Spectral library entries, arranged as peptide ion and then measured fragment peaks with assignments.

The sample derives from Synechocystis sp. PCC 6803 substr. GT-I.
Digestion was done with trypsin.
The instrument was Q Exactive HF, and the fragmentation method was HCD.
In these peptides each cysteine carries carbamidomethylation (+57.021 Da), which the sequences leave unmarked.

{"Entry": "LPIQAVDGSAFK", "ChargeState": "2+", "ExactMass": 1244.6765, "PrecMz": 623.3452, "mass": [86.097, 98.061, 101.071, 120.081, 126.055, 129.102, 130.086, 131.118, 136.076, 147.113, 169.097, 173.129, 175.119, 183.149, 185.165, 200.103, 209.551, 209.563, 211.144, 225.124, 242.150, 276.171, 294.181, 297.156, 299.172, 306.218, 313.186, 324.228, 327.130, 339.203, 341.255, 365.219, 373.208, 410.240, 452.250, 452.287, 452.729, 461.734, 495.330, 509.272, 509.310, 518.276, 523.324, 558.292, 566.804, 578.254, 664.345, 712.325, 723.367, 737.419, 773.421, 794.404, 836.378, 863.464, 898.406, 899.409, 904.452, 905.437, 922.463, 934.501, 949.464, 999.453, 1035.547, 1132.602], "intensity": [64.8, 3.0, 8.0, 23.8, 2.4, 16.6, 12.1, 3.0, 6.4, 26.3, 2.6, 2.6, 2.4, 100.0, 3.4, 2.4, 5.5, 3.7, 88.5, 2.8, 9.6, 3.4, 17.6, 3.2, 2.4, 4.1, 4.7, 10.1, 5.7, 32.4, 3.5, 5.9, 7.7, 14.6, 2.6, 13.0, 11.3, 2.7, 2.5, 29.8, 4.9, 2.4, 7.6, 7.8, 59.7, 2.6, 4.8, 4.2, 27.3, 3.2, 3.8, 66.0, 2.7, 2.8, 2.6, 2.9, 11.7, 35.5, 64.5, 2.7, 2.9, 2.5, 45.2, 10.0], "ann": ["imm L/I", "", "imm Q", "imm F", "", "y1-H2O", "y1-NH3", "", "", "y1", "", "", "", "a2", "", "int. QA", "", "", "b2", "", "int. IQ", "y2-H2O", "y2", "", "int. QAV", "b3-H2O", "int. IQA", "b3", "", "int. PIQ", "", "y3", "", "int. PIQA", "y4", "b4", "y9-H2O++", "y9++", "a5", "y5", "int. PIQAV", "y10++", "b5", "y11-NH3++", "y11++", "", "", "", "y7", "b7", "", "y8", "", "b9-H2O", "", "", "y9-H2O", "y9-NH3", "y9", "b10-H2O", "", "", "y10", "y11"]}
How sure: very strong

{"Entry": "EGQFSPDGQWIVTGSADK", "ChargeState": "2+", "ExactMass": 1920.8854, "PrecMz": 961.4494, "mass": [136.076, 147.113, 169.061, 186.087, 204.098, 207.113, 210.025, 213.087, 231.113, 235.108, 262.140, 269.125, 276.134, 287.135, 297.119, 315.130, 333.177, 346.140, 357.140, 367.125, 384.151, 398.167, 402.161, 416.193, 420.213, 434.204, 438.198, 444.188, 462.199, 477.231, 485.200, 504.208, 513.208, 514.192, 521.236, 531.219, 549.231, 578.278, 584.247, 659.338, 677.347, 687.339, 697.331, 730.854, 731.356, 790.431, 796.399, 897.448, 976.511, 1062.508, 1104.572, 1109.598, 1161.591, 1214.679, 1225.571, 1227.558, 1276.620, 1326.618, 1355.664, 1356.660, 1373.671, 1443.687, 1460.702, 1607.773], "intensity": [5.4, 3.5, 6.5, 17.0, 3.2, 2.7, 3.5, 2.8, 2.7, 6.2, 7.0, 4.6, 3.6, 5.3, 50.5, 37.9, 5.0, 4.4, 7.1, 5.0, 5.0, 9.7, 4.1, 4.1, 4.1, 4.8, 4.3, 7.3, 6.5, 17.8, 3.3, 4.6, 5.8, 7.1, 2.7, 13.7, 8.9, 43.0, 5.4, 3.1, 38.7, 13.8, 7.1, 5.4, 6.3, 19.1, 7.1, 3.4, 21.2, 4.0, 4.0, 5.6, 18.1, 7.4, 2.9, 5.4, 7.1, 5.1, 5.9, 6.0, 100.0, 2.7, 34.3, 12.4], "ann": ["", "y1", "b2-H2O", "int. GQ", "", "int. FS-CO", "", "int. PD", "", "int. FS", "y2", "", "int. QF", "a3", "b3-H2O", "b3", "y3", "", "int. SPDG", "", "", "int. PDGQ", "", "", "y4", "a4", "", "b4-H2O", "b4", "y5", "", "", "", "", "a5", "b5-H2O", "b5", "y6", "int. PDGQW", "y7-H2O", "y7", "y13++", "int. PDGQWI", "y14++", "y14++ 13C", "y8", "", "", "y9", "", "y10", "", "y11", "", "", "", "y12", "b12-H2O", "y13-H2O", "y13-H2O 13C", "y13", "y14-NH3", "y14", "y15"]}
How sure: very strong